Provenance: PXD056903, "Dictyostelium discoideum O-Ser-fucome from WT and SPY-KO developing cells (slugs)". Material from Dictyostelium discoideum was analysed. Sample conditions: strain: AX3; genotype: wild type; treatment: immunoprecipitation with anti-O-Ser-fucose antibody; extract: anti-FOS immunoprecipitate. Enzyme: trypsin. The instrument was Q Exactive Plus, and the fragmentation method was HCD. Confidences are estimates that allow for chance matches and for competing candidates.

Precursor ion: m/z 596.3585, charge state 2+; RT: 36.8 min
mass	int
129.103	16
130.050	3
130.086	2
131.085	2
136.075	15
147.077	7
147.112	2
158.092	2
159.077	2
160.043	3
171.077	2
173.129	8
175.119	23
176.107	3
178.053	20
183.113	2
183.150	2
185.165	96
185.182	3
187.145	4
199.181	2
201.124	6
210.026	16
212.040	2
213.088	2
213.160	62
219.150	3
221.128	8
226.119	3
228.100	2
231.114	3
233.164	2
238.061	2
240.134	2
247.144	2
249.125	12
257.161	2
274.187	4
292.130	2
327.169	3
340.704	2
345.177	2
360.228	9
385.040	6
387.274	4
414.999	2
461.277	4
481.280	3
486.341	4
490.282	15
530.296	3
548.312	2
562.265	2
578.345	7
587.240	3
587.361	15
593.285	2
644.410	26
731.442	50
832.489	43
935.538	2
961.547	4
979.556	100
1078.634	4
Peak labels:
m/z 175.12: y(1)
m/z 274.19: y(2)
m/z 387.27: y(3)
m/z 486.34: y(4)
m/z 644.41: y(6)
m/z 731.44: y(7)
m/z 832.49: y(8)
m/z 979.56: y(9)
m/z 490.28: y(9)^2
m/z 1078.63: y(10)
m/z 213.16: b(2)
m/z 360.23: b(3)
m/z 461.28: b(4)
m/z 548.31: b(5)
m/z 158.09: y(1)-NH3
m/z 257.16: y(2)-NH3
m/z 961.55: y(9)-H2O
m/z 481.28: y(9)-H2O^2
m/z 530.30: b(5)-H2O
m/z 185.17: a(2)
m/z 159.08: int(GT)
m/z 173.13: int(TV-CO)
m/z 183.11: int(TV-H2O)
m/z 201.12: int(TV)
m/z 219.15: int(VF-CO)
m/z 221.13: int(FT-CO)
m/z 231.11: int(FT-H2O)
m/z 247.14: int(VF)
m/z 249.13: int(FT)
m/z 345.18: int(SGTV)
Leading candidate: IVFTSGTVLVR (prob. 99%)
Modified residues: none | Intensity explained: 76% | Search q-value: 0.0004 | Observed mass: 1190.702 Da